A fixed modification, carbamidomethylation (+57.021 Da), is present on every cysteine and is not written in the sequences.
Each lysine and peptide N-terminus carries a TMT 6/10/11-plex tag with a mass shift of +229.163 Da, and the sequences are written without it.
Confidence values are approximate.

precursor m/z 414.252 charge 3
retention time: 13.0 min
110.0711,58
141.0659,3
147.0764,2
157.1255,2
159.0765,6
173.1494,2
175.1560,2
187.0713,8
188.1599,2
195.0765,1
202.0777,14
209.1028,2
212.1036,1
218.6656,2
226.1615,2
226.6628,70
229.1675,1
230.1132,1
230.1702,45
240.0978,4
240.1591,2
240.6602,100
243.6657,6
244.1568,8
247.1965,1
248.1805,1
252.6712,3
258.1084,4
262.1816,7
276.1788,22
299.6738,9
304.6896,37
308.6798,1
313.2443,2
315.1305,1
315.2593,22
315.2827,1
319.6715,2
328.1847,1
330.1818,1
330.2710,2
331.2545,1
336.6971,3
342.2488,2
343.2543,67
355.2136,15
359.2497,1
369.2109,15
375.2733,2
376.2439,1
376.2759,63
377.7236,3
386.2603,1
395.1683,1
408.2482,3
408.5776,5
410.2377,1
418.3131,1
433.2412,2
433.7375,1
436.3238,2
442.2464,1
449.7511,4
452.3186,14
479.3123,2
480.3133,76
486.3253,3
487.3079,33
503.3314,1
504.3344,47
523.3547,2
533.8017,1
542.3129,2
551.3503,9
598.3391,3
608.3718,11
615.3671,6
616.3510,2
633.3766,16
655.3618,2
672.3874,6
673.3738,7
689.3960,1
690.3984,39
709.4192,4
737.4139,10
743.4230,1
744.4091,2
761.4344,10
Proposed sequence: IHAGEQK (prob. 0.99)
Formula: C49[13C]8H95N13[15N]2O15; Bond coverage: 6 of 6
Fragment assignments: 376.2759 is y1, 504.3344 is y2, 252.6712 is y2++, 633.3766 is y3, 690.3984 is y4, 761.4344 is y5, 449.7511 is y6++, 343.2543 is b1, 480.3133 is b2, 240.6602 is b2++, 551.3503 is b3, 276.1788 is b3++, 608.3718 is b4, 304.6896 is b4++, 737.4139 is b5, 369.2109 is b5++, 433.2412 is b6++, 359.2497 is y1-NH3, 486.3253 is y2-H2O, 487.3079 is y2-NH3, 244.1568 is y2-NH3++, 615.3671 is y3-H2O, 616.3510 is y3-NH3, 308.6798 is y3-NH3++, 672.3874 is y4-H2O, 673.3738 is y4-NH3, 336.6971 is y4-H2O++, 743.4230 is y5-H2O, 744.4091 is y5-NH3, 315.2593 is a1, 452.3186 is a2, 523.3547 is a3, 709.4192 is a5, 408.2482 is precursor-H2O+++, 408.5776 is precursor-NH3+++, 159.0765 is internal GE-CO, 187.0713 is internal GE, 209.1028 is internal HA, 230.1132 is internal EQ-CO, 240.0978 is internal EQ-H2O, 258.1084 is internal EQ, 315.1305 is internal GEQ, 395.1683 is internal HAGE, 110.0711 is immonium H, 230.1702 is cleaved tag

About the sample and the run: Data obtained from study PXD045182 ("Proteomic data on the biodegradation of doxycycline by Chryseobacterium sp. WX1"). Sampled organism(s): Chryseobacterium sp. P567. The sample: strain: WX1; material: cells; time: 24 h; medium: doxycycline degradation medium. The protease used was trypsin. The mass spectrometer used was Orbitrap Exploris 480, with HCD as the fragmentation method.